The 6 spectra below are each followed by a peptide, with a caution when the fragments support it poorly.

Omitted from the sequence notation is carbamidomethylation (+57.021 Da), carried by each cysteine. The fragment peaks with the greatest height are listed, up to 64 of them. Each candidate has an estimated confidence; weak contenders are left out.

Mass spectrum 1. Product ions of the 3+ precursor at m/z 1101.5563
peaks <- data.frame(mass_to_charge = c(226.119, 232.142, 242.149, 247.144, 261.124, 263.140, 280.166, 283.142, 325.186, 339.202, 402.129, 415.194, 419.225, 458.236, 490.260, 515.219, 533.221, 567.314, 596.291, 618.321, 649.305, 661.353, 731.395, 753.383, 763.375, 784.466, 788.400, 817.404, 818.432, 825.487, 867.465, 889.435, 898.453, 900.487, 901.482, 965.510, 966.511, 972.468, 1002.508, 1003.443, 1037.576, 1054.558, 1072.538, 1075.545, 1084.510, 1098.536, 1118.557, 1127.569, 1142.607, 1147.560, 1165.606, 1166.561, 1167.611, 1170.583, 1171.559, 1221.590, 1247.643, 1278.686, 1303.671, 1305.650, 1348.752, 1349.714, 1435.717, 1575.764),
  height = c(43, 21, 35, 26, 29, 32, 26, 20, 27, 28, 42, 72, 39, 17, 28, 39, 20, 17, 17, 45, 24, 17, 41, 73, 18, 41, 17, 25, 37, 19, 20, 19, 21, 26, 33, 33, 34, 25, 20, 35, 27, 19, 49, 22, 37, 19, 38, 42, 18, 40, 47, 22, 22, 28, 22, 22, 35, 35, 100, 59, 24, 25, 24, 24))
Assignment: ISDGDSSQNVFFSPLSISAALSM(ox)LSLGAAGNTK via the M+1 peak, probability 90%
PTMs: oxidation on M23
Cleavages seen: 9 of 32
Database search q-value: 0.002
Protein: Serpin B6 (serpinb1l3, Q7T309)
Peak annotations:
| m/z | ion |
|---|---|
| 242.149 | int(LGA) |
| 419.225 | y4 |
| 490.260 | y5 |
| 618.321 | y7 |
| 731.395 | y8 |
| 818.432 | y9 |
| 1003.443 | b10 |
| 1147.560 | y12-18 |
| 1165.606 | y12 |
| 1247.643 | y25-18^2 |
| 1278.686 | y13 |
| 1349.714 | y14 |

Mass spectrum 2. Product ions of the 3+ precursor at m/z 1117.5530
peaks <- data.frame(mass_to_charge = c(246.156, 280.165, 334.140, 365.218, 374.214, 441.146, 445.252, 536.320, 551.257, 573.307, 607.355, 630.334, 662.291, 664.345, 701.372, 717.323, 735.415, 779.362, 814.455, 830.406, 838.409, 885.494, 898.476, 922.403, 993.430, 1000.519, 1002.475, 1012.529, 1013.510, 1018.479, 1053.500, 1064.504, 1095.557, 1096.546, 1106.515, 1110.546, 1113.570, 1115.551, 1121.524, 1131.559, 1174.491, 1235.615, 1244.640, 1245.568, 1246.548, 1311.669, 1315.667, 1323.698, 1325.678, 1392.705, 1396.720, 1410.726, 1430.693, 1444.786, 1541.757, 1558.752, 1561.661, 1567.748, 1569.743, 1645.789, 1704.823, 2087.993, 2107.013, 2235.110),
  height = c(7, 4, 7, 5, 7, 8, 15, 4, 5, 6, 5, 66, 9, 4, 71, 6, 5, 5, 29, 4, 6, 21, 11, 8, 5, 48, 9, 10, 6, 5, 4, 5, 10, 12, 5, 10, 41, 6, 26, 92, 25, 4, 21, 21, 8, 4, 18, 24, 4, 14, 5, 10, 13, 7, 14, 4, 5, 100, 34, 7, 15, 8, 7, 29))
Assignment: ATIIHAQYNTPISMYSQDAIMDAIAGQAQAR via the M+1 peak, probability 99%
PTMs: none
Cleavages seen: 24 of 30
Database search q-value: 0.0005
Protein: LIM domain-binding 3b (ldb3b, Q802V0)
Peak annotations:
| m/z | ion |
|---|---|
| 246.156 | y2 |
| 374.214 | y3 |
| 445.252 | y4 |
| 536.320 | b5 |
| 573.307 | y5 |
| 607.355 | b6 |
| 630.334 | y6 |
| 701.372 | y7 |
| 735.415 | b7 |
| 814.455 | y8 |
| 885.494 | y9 |
| 898.476 | b8 |
| 1000.519 | y10 |
| 1012.529 | b9 |
| 1053.500 | b19^2 |
| 1095.557 | b10-18 |
| 1096.546 | b10-17 |
| 1110.546 | y21-17^2 |
| 1113.570 | b10 |
| 1131.559 | y11 |
| 1244.640 | y12 |
| 1315.667 | y13 |
| 1323.698 | b12 |
| 1392.705 | b13-18 |
| 1410.726 | b13 |
| 1430.693 | y14 |
| 1541.757 | b14 |
| 1558.752 | y15 |
| 1645.789 | y16 |
| 1704.823 | b15 |
| 2087.993 | b19-18 |

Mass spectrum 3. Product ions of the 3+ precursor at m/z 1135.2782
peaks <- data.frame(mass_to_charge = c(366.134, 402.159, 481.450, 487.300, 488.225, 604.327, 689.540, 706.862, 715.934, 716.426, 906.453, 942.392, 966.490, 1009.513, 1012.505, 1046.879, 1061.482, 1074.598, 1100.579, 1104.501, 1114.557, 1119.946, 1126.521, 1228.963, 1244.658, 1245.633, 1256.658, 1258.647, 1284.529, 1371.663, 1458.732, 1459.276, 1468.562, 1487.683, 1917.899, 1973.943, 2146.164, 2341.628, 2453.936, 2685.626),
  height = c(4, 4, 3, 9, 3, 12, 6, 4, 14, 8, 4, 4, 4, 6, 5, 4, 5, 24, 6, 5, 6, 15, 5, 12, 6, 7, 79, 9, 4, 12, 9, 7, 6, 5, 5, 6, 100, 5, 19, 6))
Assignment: RRPVPLIITPTGEGQSTNIDAAAEANLEALQR via the M+2 peak, probability 60%
Peak annotations:
| m/z | ion |
|---|---|
| 402.159 | int(EGQS) |
| 487.300 | y4 |
| 715.934 | b13^2 |
| 1100.579 | b21-17^2 |
| 1244.658 | b24^2 |
| 1256.658 | y12 |
| 1371.663 | y13 |
| 2146.164 | b20 |

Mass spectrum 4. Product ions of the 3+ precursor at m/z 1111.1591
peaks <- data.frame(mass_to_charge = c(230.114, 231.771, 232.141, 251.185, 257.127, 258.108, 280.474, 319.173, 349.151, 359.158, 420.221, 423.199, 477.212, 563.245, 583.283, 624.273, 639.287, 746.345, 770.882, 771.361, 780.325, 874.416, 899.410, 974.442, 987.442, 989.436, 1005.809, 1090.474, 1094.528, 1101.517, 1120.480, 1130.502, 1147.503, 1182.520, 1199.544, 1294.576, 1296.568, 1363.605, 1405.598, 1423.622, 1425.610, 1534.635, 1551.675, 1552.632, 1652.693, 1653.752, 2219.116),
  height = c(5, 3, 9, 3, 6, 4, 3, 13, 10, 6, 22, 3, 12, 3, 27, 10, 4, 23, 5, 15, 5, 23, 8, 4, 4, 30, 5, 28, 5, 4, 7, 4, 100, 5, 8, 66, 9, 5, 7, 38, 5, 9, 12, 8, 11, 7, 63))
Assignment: YGQQFFQSGGVYNTTTQEFGTDQYYTSGR via the M+1 peak, probability 95%
PTMs: none
Cleavages seen: 19 of 28
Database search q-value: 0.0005
Protein: Desmocollin 2-like protein (dsc2l, F1QSQ0)
Peak annotations:
| m/z | ion |
|---|---|
| 230.114 | int(TQ) |
| 232.141 | y2 |
| 257.127 | int(QQ) |
| 258.108 | int(QE) |
| 319.173 | y3 |
| 349.151 | b3 |
| 359.158 | int(TQE) |
| 420.221 | y4 |
| 477.212 | b4 |
| 583.283 | y5 |
| 624.273 | b5 |
| 639.287 | y11-17^2 |
| 746.345 | y6 |
| 771.361 | b6 |
| 874.416 | y7 |
| 899.410 | b7 |
| 989.436 | y8 |
| 1090.474 | y9 |
| 1147.503 | y10 |
| 1182.520 | b11-17 |
| 1199.544 | b11 |
| 1294.576 | y11 |
| 1405.598 | y12-18 |
| 1423.622 | y12 |
| 1534.635 | y13-17 |
| 1551.675 | y13 |
| 1652.693 | y14 |

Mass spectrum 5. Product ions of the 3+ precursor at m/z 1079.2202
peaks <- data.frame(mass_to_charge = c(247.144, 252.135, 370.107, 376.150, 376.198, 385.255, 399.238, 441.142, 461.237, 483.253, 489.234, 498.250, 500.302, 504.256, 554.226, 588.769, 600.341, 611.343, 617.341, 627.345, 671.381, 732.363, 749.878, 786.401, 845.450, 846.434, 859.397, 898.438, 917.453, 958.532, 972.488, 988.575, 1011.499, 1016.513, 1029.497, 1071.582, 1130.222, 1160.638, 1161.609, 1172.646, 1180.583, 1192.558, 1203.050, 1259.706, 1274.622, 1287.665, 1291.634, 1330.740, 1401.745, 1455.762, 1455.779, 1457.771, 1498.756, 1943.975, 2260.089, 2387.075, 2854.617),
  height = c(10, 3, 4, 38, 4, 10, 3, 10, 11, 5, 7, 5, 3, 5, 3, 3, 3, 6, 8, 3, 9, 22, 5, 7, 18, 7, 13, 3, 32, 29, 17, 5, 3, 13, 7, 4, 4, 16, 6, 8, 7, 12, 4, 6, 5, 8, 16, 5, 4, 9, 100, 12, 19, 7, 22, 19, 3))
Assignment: VVQCSDLGLGYVPYDIPADTLLLDLQSNR via the M+1 peak, probability 99%
PTMs: only the fixed ones
Cleavages seen: 14 of 28
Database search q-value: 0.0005
Protein: Biglycan a isoform X1 (bgna, A0AC58G6Q8)
Peak annotations:
| m/z | ion |
|---|---|
| 376.150 | int(PYD) |
| 376.198 | y3 |
| 489.234 | int(PYDI) |
| 504.256 | y4 |
| 611.343 | int(PADTLL) |
| 617.341 | y5 |
| 732.363 | y6 |
| 845.450 | y7 |
| 859.397 | b8 |
| 958.532 | y8 |
| 972.488 | b9 |
| 1011.499 | b10-18 |
| 1029.497 | b10 |
| 1172.646 | y10 |
| 1192.558 | b11 |
| 1274.622 | b12-17 |
| 1287.665 | y11 |
| 1291.634 | b12 |
| 1455.779 | y13 |
| 1943.975 | y17 |
| 2260.089 | b21-17 |

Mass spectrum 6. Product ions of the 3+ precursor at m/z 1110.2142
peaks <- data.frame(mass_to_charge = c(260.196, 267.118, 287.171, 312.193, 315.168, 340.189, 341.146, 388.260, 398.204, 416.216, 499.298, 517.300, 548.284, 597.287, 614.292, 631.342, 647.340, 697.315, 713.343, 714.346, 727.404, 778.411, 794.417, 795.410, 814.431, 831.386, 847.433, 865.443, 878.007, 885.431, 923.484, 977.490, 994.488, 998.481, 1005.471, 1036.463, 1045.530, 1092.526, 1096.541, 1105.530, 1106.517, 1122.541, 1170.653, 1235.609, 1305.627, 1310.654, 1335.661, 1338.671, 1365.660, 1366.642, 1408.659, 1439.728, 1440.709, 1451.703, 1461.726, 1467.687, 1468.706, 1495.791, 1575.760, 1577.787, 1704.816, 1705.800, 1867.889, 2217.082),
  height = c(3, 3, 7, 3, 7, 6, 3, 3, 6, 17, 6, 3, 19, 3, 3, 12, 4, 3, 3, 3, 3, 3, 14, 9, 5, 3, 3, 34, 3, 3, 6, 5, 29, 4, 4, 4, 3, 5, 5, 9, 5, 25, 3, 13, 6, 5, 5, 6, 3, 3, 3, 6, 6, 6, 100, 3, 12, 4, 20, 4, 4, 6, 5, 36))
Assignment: SAGVTPITSPNALEGDLENPELQEAYNEQLK via the M+1 peak, probability 95%
PTMs: none
Cleavages seen: 17 of 30
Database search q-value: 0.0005
Protein: Large proline-rich protein BAG6 isoform X1 (bag6, A0AC58HBV5)
Peak annotations:
| m/z | ion |
|---|---|
| 260.196 | y2 |
| 287.171 | a4 |
| 312.193 | int(TPI) |
| 315.168 | b4 |
| 340.189 | int(PEL) |
| 341.146 | int(ENP) |
| 388.260 | y3 |
| 398.204 | b5-18 |
| 416.216 | b5 |
| 517.300 | y4 |
| 597.287 | int(PELQE) |
| 631.342 | y5 |
| 727.404 | b8 |
| 794.417 | y6 |
| 814.431 | b9 |
| 847.433 | y7-18 |
| 865.443 | y7 |
| 994.488 | y8 |
| 1105.530 | y9-17 |
| 1122.541 | y9 |
| 1235.609 | y10 |
| 1338.671 | b14 |
| 1461.726 | y12 |
| 1575.760 | y13 |
| 1704.816 | y14 |

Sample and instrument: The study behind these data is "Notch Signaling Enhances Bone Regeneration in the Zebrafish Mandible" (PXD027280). Sample source (organism): Danio rerio. The sample was digested using trypsin. MS instrument: Q Exactive HF. Peaks come from MaxQuant's processed lists, in which most multiply charged fragments are given as 1+.